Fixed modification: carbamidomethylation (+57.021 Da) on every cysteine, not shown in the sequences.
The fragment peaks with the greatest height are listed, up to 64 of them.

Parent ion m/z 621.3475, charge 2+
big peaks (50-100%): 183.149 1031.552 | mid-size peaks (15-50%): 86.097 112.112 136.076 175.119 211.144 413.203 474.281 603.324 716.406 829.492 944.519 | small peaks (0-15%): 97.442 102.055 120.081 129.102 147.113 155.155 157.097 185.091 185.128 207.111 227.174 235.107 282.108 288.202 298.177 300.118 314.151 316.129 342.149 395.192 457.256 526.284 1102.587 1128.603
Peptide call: (+26)-LASDLLEWIR
Est. probability: 0.85
Other candidates: something else [0.15]
Mass error: -0.9 ppm | Explained intensity: 85% | Backbone bonds with an ion: 9 of 9 | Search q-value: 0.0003 | Neutral mass: 1240.680 Da | Order taken from the database: none
Labelled peaks: Imm-L/I = 86.097 | Imm-E = 102.055 | a1 = 112.112 | y1 = 175.119 | a2 = 183.149 | b2 = 211.144 | int. LL = 227.174 | y2 = 288.202 | b3 = 298.177 | int. EW = 316.129 | b4-H2O = 395.192 | b4 = 413.203 | y3-NH3 = 457.256 | y3 = 474.281 | b5 = 526.284 | y4 = 603.324 | y5 = 716.406 | y6 = 829.492 | y7 = 944.519 | y8 = 1031.552 | y9 = 1102.587

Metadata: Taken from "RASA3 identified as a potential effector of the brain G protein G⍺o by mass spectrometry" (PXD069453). The specimen is from Mus musculus. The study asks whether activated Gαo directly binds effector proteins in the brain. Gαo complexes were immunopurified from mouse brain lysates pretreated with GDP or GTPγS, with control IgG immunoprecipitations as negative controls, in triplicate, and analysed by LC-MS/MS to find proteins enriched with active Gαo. Sample conditions: material: whole brain lysate immunoprecipitate; treatment: control IgG IP; extract: gel plug in-gel tryptic digest. For digestion, trypsin was used. Recorded on Q Exactive Plus.